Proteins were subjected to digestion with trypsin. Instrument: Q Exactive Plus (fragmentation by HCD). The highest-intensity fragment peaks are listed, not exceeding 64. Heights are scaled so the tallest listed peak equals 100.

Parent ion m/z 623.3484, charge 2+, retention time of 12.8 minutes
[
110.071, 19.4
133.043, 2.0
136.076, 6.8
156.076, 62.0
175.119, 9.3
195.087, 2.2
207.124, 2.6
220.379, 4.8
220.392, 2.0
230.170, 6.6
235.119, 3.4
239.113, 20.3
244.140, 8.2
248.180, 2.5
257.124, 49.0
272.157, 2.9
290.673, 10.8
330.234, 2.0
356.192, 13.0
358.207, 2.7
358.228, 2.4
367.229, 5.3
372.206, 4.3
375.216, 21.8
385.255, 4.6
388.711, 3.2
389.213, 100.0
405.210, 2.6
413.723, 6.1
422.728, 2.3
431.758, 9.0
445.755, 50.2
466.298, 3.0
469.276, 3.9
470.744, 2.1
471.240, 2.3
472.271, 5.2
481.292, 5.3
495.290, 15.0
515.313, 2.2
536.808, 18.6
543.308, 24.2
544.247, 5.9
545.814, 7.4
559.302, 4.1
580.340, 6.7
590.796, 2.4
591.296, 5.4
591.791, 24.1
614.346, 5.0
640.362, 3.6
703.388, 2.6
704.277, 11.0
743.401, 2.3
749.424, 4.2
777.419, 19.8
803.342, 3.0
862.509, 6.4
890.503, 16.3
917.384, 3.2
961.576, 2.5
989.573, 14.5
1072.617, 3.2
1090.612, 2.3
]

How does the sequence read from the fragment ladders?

The precursor, m/z 623.3484 with charge state 2+, has neutral mass 1244.682 Da.

y ladder from the C-terminus, baseline water + proton = 19.018:
y1 156.076: +137.058 = H
y2 257.124: +101.048 = T
y3 356.192: +99.068 = V
y4 469.276: +113.084 = L/I
y6 703.388: +234.112 = a gap (could be A + Y, or F + S, or H + P, in either order)
Interval from the last y ion to the full peptide (MH+): 542.30 = an unread stretch

From a start of one proton (1.007), the b ions read from the N-terminal end:
b1 358.228: +357.221 = Q with the terminal +229.16
b2 472.271: +114.043 = N
b3 543.308: +71.037 = A
b4 640.362: +97.054 = P
b5 777.419: +137.057 = H
b6 890.503: +113.084 = L/I
b7 989.573: +99.070 = V
b8 1090.612: +101.039 = T
Subtracting water and the last b ion from MH+: 137.07 = H

The match is the peptide [+229.1629]-QNAPHLVTH. Its calculated mass is 1244.683 Da. The masses do not tell L from I, so that choice is not read from the ladders.

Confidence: 0.99
Peak labels: 110.071 -> immonium H, 156.076 -> y1, 207.124 -> PH-CO internal, 230.170 -> cleaved tag, 235.119 -> PH internal, 239.113 -> y2-H2O, 257.124 -> y2, 330.234 -> a1, 356.192 -> y3, 358.228 -> b1, 389.213 -> b5++, 445.755 -> b6++, 469.276 -> y4, 472.271 -> b2, 495.290 -> b7++, 515.313 -> a3, 536.808 -> b8-H2O++, 543.308 -> b3, 545.814 -> b8++, 614.346 -> p-H2O++, 640.362 -> b4, 703.388 -> y6, 749.424 -> a5, 777.419 -> b5, 862.509 -> a6, 890.503 -> b6, 961.576 -> a7, 989.573 -> b7, 1072.617 -> b8-H2O, 1090.612 -> b8